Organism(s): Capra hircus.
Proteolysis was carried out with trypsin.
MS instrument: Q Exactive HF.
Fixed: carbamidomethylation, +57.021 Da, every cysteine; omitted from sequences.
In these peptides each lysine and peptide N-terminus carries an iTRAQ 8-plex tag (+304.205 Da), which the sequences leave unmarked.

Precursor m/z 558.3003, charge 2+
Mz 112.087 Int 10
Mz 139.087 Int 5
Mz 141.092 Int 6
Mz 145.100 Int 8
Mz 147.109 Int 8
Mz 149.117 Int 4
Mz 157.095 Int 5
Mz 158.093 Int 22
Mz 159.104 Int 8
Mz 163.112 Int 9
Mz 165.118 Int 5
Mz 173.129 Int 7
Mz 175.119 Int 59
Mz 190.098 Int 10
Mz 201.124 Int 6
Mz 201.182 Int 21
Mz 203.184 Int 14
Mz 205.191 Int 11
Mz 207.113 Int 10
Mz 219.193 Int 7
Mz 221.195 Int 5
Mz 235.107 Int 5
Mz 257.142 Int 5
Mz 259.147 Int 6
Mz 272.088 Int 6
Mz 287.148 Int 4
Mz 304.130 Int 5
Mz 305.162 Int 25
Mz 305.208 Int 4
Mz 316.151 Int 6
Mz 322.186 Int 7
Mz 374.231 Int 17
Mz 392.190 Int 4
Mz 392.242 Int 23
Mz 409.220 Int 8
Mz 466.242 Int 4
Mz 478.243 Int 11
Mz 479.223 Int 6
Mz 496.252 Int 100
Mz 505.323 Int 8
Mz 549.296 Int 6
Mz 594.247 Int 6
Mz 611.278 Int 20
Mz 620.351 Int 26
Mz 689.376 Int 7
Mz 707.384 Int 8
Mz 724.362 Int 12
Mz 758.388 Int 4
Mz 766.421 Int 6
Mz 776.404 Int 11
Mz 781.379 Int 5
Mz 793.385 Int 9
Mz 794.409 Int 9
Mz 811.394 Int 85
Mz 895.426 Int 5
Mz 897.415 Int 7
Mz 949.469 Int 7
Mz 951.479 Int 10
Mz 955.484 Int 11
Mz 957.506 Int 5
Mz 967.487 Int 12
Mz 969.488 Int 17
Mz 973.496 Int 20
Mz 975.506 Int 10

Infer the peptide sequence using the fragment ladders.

The precursor ion at m/z 558.3003 carries charge 2+, so its neutral mass is 1114.586 Da.

Take water plus a proton (19.018) as the start and read the y series from the C-terminus:
y1 175.119: +156.101 = R
y2 322.186: +147.067 = F
y3 409.220: +87.034 = S
y4 496.252: +87.032 = S
y5 611.278: +115.026 = D
y6 724.362: +113.084 = L/I
Mass difference, last y ion to MH+: 391.23 = S with the terminal +304.21

The b series goes from the N-terminus, and its starting value is a proton (1.007):
b1 392.242: +391.235 = S with the terminal +304.21
b2 505.323: +113.081 = L/I
b3 620.351: +115.028 = D
b4 707.384: +87.033 = S
b5 794.409: +87.025 = S
MH+ - H2O - last b ion: 303.17 = tentatively F + R, order unknown

Calculated mass 1114.593 Da; matched peptide SIDSSFR. The ladders do not distinguish L from I.

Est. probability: 98%
Fragment matches: y_1 = 175.12 | y_2 = 322.19 | y_3 = 409.22 | y_4 = 496.25 | y_5 = 611.28 | y_6 = 724.36 | b_1 = 392.24 | b_2 = 505.32 | b_3 = 620.35 | b_4 = 707.38 | b_5 = 794.41 | y_1-NH3 = 158.09 | y_2-NH3 = 305.16 | y_3-NH3 = 392.19 | y_4-H2O = 478.24 | y_4-NH3 = 479.22 | y_5-NH3 = 594.25 | b_4-H2O = 689.38 | b_5-H2O = 776.40 | a_5 = 766.42 | precursor-H2O^2+ = 549.30 | int(SF-CO) = 207.11 | int(SF) = 235.11 | int(IDS) = 316.15 | immonium R-NH3 = 112.09 | cleaved tag = 305.21